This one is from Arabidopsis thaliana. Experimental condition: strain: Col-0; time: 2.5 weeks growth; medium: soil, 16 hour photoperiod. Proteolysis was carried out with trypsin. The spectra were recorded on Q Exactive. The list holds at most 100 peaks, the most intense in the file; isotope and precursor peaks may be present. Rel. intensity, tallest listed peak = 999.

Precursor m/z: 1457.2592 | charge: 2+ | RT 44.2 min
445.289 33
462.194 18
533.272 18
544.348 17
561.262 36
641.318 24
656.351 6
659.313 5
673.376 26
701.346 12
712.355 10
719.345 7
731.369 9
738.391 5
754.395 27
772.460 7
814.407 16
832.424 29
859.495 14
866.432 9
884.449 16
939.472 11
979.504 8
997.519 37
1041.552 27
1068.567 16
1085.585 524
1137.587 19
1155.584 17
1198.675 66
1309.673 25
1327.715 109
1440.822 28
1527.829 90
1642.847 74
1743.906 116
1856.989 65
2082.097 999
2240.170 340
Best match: FEQGVIGTPQLTDSIEIPESVEVLGQK
P(correct): 99%
Mods: none | Elemental formula: C129H209N31O45 | Monoisotopic mass: 2912.5019 Da | Explained intensity: 91% | Backbone bonds with an ion: 16 of 26 | Precursor neutral mass: 2912.504 Da | Order taken from the database: F1-G4, P9-Q10, P18-E19, V21-E22, V23-K27
Identified fragments:
b4	462.194
a5	533.272
y5	544.348
b5	561.262
int(PESVEV)	641.318
b6-H2O	656.351
b7	731.369
y7	772.460
b8-H2O	814.407
b8	832.424
y8	859.495
y19²⁺	1041.552
y10-NH3	1068.567
y10	1085.585
y11	1198.675
y12	1327.715
y13	1440.822
y14	1527.829
y15	1642.847
y16	1743.906
y17	1856.989
y19	2082.097
y21	2240.170